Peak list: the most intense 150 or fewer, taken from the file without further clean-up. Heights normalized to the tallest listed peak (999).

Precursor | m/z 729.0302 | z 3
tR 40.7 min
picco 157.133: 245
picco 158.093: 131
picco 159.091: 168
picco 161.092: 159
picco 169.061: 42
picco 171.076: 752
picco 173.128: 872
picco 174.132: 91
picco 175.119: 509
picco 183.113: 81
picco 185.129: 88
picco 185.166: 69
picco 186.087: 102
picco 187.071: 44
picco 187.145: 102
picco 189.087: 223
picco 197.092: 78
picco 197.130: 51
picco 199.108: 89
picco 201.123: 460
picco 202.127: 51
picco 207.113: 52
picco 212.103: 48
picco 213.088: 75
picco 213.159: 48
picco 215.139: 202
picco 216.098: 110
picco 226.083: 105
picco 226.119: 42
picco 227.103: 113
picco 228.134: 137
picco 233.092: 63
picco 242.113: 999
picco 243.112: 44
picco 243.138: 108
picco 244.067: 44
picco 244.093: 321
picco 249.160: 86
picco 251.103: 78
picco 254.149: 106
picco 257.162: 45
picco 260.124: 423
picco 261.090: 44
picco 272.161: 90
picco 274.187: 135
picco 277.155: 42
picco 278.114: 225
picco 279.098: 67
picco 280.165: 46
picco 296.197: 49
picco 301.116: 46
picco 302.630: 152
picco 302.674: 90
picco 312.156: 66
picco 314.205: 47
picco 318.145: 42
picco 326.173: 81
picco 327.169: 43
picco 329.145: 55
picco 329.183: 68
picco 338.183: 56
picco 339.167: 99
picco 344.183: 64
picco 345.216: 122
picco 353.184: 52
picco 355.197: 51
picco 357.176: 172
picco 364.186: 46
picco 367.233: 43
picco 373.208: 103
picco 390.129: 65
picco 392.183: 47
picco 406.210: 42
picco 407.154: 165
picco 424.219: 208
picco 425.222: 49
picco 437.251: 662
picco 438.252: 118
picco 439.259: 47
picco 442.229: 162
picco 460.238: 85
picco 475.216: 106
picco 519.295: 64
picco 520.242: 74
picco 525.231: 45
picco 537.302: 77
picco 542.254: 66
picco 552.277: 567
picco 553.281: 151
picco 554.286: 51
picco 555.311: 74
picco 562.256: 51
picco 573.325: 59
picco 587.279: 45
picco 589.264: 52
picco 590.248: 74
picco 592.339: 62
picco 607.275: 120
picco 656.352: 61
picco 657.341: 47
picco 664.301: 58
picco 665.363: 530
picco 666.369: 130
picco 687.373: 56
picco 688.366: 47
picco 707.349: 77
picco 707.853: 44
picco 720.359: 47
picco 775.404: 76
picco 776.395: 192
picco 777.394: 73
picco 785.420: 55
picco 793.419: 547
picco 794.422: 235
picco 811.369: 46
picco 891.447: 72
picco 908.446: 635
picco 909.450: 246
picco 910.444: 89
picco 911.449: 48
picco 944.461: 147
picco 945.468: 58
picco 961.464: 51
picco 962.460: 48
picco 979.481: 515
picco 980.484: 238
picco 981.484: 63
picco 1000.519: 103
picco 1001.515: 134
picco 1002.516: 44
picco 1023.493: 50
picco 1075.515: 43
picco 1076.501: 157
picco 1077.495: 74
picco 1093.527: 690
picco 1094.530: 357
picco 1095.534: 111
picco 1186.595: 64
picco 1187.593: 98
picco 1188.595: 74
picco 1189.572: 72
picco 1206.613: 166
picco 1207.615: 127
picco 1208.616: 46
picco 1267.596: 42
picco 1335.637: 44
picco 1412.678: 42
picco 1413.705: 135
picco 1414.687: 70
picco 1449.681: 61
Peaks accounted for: 175.119 -> y1 +R; 274.187 -> y2 +V; 437.251 -> y3 +Y; 552.277 -> y4 +D; 665.363 -> y5 +L; 793.419 -> y6 +Q; 908.446 -> y7 +D; 1093.527 -> y9 +NA; 189.087 -> b2 +ST; 260.124 -> b3 +A; 373.208 -> b4 +I; 460.238 -> b5 +S; 573.325 -> b6 +L; 979.481 -> b9 +YNE; 158.093 -> y1-NH3; 257.162 -> y2-NH3; 775.404 -> y6-H2O; 776.395 -> y6-NH3; 1076.501 -> y9-NH3; 171.076 -> b2-H2O; 242.113 -> b3-H2O; 355.197 -> b4-H2O; 442.229 -> b5-H2O; 555.311 -> b6-H2O; 961.464 -> b9-H2O; 1189.572 -> b11-NH3; 161.092 -> a2; 345.216 -> a4; 157.133 -> int. AI-CO; 173.128 -> int. IS-CO; 183.113 -> int. IS-H2O; 185.129 -> int. AI; 186.087 -> int. NA; 187.071 -> int. AD; 201.123 -> int. IS; 216.098 -> int. NE-CO; 226.083 -> int. NE-H2O; 228.134 -> int. LN; 244.093 -> int. NE; 249.160 -> int. LY-CO; 251.103 -> int. DY-CO; 254.149 -> int. AIS-H2O; 272.161 -> int. AIS; 277.155 -> int. LY; 278.114 -> int. YN; 279.098 -> int. DY; 296.197 -> int. ISL-H2O; 301.116 -> int. NAD; 314.205 -> int. ISL; 339.167 -> int. NEL-H2O; 357.176 -> int. NEL; 364.186 -> int. SLY; 392.183 -> int. LDY; 407.154 -> int. YNE; 520.242 -> int. LYNE; 174.132 -> int. IS-CO iso1; 202.127 -> int. IS iso1; 438.252 -> y3 iso1; 439.259 -> y3 iso2; 553.281 -> y4 iso1; 554.286 -> y4 iso2; 666.369 -> y5 iso1; 777.394 -> y6-NH3 iso1; 794.422 -> y6 iso1; 909.450 -> y7 iso1; 962.460 -> b9-H2O iso1; 980.484 -> b9 iso1; 981.484 -> b9 iso2; 1094.530 -> y9 iso1; 1095.534 -> y9 iso2
Sequence: STAISLYNELNADQLDYVR
How sure: secure
Modified residues: none
Error: -0.5 ppm
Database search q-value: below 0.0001
From protein: Elongation factor 2 (EmuJ_000865300, A0A068Y960)
Protein positions: 72-90
Observed mass: 2184.069 Da

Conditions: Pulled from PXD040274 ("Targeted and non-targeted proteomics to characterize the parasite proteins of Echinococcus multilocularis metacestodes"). In terms of species, the sample is from Echinococcus multilocularis. Sample details: material: metacestode vesicle tissue; method: nanoLC C18, Q Exactive, data-dependent label-free. The proteins underwent trypsin digestion. MS2 fragmentation method: HCD.